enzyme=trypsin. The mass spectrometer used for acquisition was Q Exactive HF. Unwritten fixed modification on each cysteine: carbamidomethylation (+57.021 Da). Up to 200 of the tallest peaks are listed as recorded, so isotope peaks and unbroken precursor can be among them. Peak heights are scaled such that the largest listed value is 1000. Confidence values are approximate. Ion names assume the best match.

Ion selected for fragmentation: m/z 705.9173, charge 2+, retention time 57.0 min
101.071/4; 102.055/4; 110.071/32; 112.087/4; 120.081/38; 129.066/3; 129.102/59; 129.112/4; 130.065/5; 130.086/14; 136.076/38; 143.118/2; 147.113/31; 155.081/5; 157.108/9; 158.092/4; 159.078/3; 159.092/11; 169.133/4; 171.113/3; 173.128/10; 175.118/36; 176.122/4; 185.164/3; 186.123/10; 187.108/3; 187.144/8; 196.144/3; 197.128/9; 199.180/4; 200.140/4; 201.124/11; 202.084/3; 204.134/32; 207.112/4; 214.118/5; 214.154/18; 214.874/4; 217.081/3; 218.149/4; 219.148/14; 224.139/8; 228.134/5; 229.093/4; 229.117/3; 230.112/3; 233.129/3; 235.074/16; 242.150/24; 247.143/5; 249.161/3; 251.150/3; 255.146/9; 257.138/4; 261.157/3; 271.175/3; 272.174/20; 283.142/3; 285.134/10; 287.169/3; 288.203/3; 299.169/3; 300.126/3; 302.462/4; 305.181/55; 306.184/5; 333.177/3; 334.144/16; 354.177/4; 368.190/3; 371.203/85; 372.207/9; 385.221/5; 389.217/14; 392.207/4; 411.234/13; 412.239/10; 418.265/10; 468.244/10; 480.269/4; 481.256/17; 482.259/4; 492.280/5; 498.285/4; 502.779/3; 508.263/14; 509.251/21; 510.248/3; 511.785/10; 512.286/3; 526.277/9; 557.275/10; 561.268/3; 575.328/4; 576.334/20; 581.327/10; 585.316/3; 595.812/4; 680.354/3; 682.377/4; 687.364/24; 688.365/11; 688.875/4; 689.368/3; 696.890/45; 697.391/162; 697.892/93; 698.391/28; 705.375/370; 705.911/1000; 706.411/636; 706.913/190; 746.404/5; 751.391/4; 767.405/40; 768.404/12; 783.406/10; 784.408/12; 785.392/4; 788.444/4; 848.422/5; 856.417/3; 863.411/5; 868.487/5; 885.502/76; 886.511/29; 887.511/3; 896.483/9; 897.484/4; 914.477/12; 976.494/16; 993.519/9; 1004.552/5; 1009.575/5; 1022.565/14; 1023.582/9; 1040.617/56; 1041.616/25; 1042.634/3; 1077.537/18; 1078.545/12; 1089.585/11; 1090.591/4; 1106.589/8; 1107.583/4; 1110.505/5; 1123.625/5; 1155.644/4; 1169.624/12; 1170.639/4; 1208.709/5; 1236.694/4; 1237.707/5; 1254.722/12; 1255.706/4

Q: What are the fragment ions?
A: 175.118 is y1 | 288.203 is y2 | 1040.617 is y10 | 1155.644 is y11 | 1254.722 is y12 | 371.203 is b3 | 783.406 is b8 | 392.207 is b8(2+) | 896.483 is b9 | 1009.575 is b10 | 1123.625 is b11 | 1236.694 is b12 | 157.108 is y1-18 | 158.092 is y1-17 | 271.175 is y2-17 | 385.221 is y3-17 | 1023.582 is y10-17 | 354.177 is b3-17 | 481.256 is b5-18 | 1106.589 is b11-17 | 129.112 is a1 | 1208.709 is a12 | 697.391 is precursor-17(2+) | 705.911 is precursor(2+) | 299.169 is internal GAGI | 112.087 is immonium R-17 | 176.122 is y1 iso1 | 372.207 is b3 iso1 | 482.259 is b5-18 iso1 | 697.892 is precursor-17(2+) iso1 | 698.391 is precursor-17(2+) iso2 | 706.411 is precursor(2+) iso1 | 706.913 is precursor(2+) iso2 | 897.484 is b9 iso1 | 1041.616 is y10 iso1 | 1107.583 is b11-17 iso1 | 1237.707 is b12 iso1

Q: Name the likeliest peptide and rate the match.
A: RVDGAGINIINLR, good
Probable co-eluting peptide: QLFHPEQLITGK (2+), giving 147.113 is y1 | 204.134 is y2 | 242.150 is b2 | 305.181 is y3 | 389.217 is b3 | 418.265 is y4 | 526.277 is b4 | 788.444 is y7 | 885.502 is y8 | 1022.565 is y9 | 1169.624 is y10